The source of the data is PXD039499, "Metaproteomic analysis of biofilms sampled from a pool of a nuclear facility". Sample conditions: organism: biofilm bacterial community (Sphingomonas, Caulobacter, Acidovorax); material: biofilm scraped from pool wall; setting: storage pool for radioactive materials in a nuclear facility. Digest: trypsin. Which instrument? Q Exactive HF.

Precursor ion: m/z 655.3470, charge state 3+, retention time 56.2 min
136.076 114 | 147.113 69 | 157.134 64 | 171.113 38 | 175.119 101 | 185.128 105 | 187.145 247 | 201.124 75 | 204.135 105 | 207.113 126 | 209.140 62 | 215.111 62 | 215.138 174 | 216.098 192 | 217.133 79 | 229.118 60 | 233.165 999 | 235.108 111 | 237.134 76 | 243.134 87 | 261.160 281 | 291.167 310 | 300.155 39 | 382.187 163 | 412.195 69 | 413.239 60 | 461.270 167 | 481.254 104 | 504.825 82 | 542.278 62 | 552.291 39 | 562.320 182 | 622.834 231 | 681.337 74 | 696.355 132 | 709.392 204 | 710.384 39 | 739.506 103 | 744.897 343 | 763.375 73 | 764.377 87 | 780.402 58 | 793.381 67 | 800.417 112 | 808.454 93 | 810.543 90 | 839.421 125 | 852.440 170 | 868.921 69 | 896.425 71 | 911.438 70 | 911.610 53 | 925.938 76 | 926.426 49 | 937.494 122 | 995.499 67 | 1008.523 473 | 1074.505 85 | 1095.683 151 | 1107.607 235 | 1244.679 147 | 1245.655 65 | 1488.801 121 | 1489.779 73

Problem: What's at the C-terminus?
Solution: Lysine [K].

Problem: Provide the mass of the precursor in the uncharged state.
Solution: Take the m/z, subtract 1.00728, multiply what remains by 3, and you get 1963.019 Da.

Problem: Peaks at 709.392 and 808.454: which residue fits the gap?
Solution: Peak-to-peak difference 99.062; matches valine (V), residue mass 99.068.

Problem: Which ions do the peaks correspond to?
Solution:
| m/z | ion |
|---|---|
| 147.11 | y1 +K |
| 204.14 | y2 +G |
| 291.17 | y3 +S |
| 461.27 | y5 +GI |
| 562.32 | y6 +T |
| 709.39 | y7 +F |
| 808.45 | y8 +V |
| 937.49 | y9 +E |
| 1008.52 | y10 +A |
| 1107.61 | y11 +V |
| 1244.68 | y12 +H |
| 622.83 | y12^2+ |
| 1488.80 | y14 +PF |
| 744.90 | y14^2+ |
| 852.44 | y16^2+ +SQ |
| 261.16 | b2 +FL |
| 800.42 | y15-NH3^2+ |
| 839.42 | b7-H2O |
| 233.17 | a2 |
| 171.11 | VA internal |
| 201.12 | LS internal |
| 209.14 | HV-CO internal |
| 216.10 | SQ internal |
| 229.12 | EV internal |
| 237.13 | HV internal |
| 300.16 | VAE internal |
| 382.19 | PFH internal |
| 481.25 | PFHV internal |
| 552.29 | PFHVA internal |
| 681.34 | PFHVAE internal |

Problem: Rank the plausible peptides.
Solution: FLSQPFHVAEVFTGISGK 0.99

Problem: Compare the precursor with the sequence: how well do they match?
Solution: Computed m/z 655.3474, giving -0.6 ppm error.